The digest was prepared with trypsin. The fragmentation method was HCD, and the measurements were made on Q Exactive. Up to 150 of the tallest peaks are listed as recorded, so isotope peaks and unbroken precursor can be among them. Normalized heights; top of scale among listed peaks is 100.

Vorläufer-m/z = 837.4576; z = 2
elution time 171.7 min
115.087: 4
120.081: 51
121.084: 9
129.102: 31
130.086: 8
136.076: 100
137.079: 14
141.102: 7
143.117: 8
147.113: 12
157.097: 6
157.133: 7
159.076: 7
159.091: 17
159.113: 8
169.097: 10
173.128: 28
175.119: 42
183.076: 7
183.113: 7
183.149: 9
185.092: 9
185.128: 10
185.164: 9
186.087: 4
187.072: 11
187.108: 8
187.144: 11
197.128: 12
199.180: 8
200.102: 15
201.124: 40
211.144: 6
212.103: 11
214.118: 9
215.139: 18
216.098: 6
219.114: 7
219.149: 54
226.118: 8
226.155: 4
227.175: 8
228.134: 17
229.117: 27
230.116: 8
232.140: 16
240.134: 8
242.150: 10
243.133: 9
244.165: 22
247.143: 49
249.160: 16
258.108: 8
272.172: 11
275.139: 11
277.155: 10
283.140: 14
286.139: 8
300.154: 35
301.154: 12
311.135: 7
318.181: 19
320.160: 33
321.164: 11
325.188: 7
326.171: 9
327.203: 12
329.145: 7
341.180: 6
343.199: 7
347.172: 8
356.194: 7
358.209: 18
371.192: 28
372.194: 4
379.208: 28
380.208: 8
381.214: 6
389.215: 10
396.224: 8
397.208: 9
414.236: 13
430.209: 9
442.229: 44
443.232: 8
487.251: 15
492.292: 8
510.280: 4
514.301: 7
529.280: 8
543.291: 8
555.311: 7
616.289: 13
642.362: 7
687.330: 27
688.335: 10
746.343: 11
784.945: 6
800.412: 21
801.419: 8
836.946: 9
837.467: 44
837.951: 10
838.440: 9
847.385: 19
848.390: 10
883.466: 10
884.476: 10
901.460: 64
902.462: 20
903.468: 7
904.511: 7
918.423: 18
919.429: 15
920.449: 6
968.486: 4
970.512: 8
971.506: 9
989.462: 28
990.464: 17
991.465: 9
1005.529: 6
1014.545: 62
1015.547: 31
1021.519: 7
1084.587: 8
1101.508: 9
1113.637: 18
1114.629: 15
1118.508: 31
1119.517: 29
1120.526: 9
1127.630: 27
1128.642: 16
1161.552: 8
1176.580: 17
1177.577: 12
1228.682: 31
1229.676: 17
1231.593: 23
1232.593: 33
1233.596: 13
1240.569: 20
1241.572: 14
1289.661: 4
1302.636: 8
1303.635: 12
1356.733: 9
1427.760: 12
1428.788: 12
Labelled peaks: 120.08 -> immonium F, 121.08 -> immonium F M+1, 129.10 -> y1-H2O, 130.09 -> y1-NH3, 147.11 -> y1, 219.15 -> a2, 226.16 -> y2-H2O, 244.17 -> y2, 247.14 -> b2, 318.18 -> b3, 325.19 -> QTL-H2O internal, 341.18 -> y3-NH3, 343.20 -> QTL internal, 347.17 -> FAQ internal, 358.21 -> y3, 414.24 -> AQTL internal, 442.23 -> y8-H2O++, 487.25 -> y4, 529.28 -> b5-H2O, 555.31 -> y10-H2O++, 616.29 -> y5, 642.36 -> b6-H2O, 687.33 -> y6, 688.34 -> y6 M+1, 800.41 -> y7, 801.42 -> y7 M+1, 901.46 -> y8, 902.46 -> y8 M+1, 903.47 -> y8 M+2, 1014.55 -> y9, 1015.55 -> y9 M+1, 1127.63 -> y10, 1128.64 -> y10 M+1, 1228.68 -> y11, 1229.68 -> y11 M+1, 1356.73 -> y12, 1427.76 -> y13
Best candidate: VFAQTLITLAEENPK (99%)
Elemental formula: C76H124N18O24
Calculated monoisotopic mass: 1672.9036 Da
Precursor error: -1.8 ppm
Share of listed intensity explained: 34%
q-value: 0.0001
Observed mass: 1672.901 Da
Order not shown by the fragments: V1-F2